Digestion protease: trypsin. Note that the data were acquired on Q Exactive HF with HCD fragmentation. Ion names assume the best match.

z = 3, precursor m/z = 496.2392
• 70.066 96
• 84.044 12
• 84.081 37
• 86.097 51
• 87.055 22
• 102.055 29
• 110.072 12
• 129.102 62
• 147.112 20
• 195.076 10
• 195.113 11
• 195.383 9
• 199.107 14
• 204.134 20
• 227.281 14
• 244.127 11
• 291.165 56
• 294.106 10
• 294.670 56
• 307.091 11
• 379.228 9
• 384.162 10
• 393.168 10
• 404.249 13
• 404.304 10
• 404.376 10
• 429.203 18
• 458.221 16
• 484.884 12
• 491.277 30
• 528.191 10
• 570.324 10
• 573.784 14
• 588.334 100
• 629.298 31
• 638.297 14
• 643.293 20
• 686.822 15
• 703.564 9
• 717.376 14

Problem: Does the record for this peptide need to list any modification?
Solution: No, none to report.

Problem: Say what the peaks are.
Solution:
147.112 → y1+ +K
204.134 → y2+ +G
291.165 → y3+ +S
404.249 → y4+ +I
491.277 → y5+ +S
588.334 → y6+ +P
294.670 → y6++
717.376 → y7+ +E
573.784 → y11++
638.297 → y12++ +E
686.822 → y13++ +P
458.221 → y13+++
129.102 → y1-H2O+
570.324 → y6-H2O+
629.298 → y12-H2O++
195.076 → b2-NH3+
87.055 → a1+
244.127 → DK internal
528.191 → PEGED internal
70.066 → imm P
84.044 → imm E-H2O
84.081 → imm K-NH3
86.097 → imm L/I
102.055 → imm E

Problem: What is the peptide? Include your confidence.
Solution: NPEGEDKEPSISGK
Confidence in the match: 99%